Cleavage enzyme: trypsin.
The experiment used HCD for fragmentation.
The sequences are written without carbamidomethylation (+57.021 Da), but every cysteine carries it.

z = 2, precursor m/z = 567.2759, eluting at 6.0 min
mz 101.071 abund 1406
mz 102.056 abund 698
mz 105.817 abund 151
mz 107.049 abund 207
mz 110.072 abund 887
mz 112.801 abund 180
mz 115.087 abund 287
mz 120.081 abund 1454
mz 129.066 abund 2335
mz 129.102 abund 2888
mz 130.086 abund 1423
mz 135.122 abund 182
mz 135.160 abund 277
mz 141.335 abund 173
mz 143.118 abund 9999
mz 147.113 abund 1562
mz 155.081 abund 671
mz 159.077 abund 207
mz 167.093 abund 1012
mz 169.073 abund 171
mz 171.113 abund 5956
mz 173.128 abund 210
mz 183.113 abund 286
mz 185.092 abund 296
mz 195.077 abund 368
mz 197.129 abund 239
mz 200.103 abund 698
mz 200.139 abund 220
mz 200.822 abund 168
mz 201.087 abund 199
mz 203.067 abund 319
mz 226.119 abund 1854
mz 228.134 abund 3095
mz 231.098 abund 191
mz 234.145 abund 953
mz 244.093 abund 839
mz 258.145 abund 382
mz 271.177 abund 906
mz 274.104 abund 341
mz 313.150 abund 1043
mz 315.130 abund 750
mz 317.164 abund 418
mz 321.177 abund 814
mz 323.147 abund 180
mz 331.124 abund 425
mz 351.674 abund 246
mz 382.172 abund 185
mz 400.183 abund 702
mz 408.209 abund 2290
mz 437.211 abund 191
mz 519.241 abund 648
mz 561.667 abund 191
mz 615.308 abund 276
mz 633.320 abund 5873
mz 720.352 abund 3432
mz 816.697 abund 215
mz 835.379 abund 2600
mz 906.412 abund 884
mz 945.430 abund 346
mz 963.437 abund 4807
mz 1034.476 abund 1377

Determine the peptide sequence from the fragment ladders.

Neutral precursor mass: 1132.537 Da, from m/z 567.2759 at charge 2+.

y ladder from the C-terminus, baseline water + proton = 19.018:
y1 147.113: +128.095 = K
y2 234.145: +87.032 = S
y3 321.177: +87.032 = S
y4 408.209: +87.032 = S
y6 633.320: +225.111 = a gap, perhaps P + Q
y7 720.352: +87.032 = S
y8 835.379: +115.027 = D
y9 906.412: +71.033 = A
y10 963.437: +57.025 = G
y11 1034.476: +71.039 = A
End of the y ladder to MH+: 99.07 = V

We read the b series from the N-terminus, starting from a proton (1.007):
b2 171.113: +170.106 = a gap, perhaps A + V, or G + L/I
b3 228.134: +57.021 = G

Reading, N- to C-terminus: VAGADS[225.111]SSSK (unresolved stretches are given as masses).

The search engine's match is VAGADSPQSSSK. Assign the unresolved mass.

PQ accounts for the 225.111 gap (calc. 225.111).
The whole peptide comes to 1132.536 Da, against 1132.537 measured.

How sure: 0.99
What each peak is:
101.071,imm. Q
129.066,internal AG
129.102,y1-H2O
130.086,y1-NH3
143.118,a2
147.113,y1
171.113,b2
185.092,internal SP
200.103,internal AGA
200.139,a3
203.067,internal DS
226.119,internal PQ
228.134,b3
234.145,y2
244.093,internal GAD
274.104,internal ADS
313.150,internal SPQ
315.130,internal AGAD
317.164,y6^2+
321.177,y3
331.124,internal GADS
351.674,y7-H2O^2+
400.183,internal SPQS
408.209,y4
519.241,y5-NH3
615.308,y6-H2O
633.320,y6
720.352,y7
835.379,y8
906.412,y9
945.430,y10-H2O
963.437,y10
1034.476,y11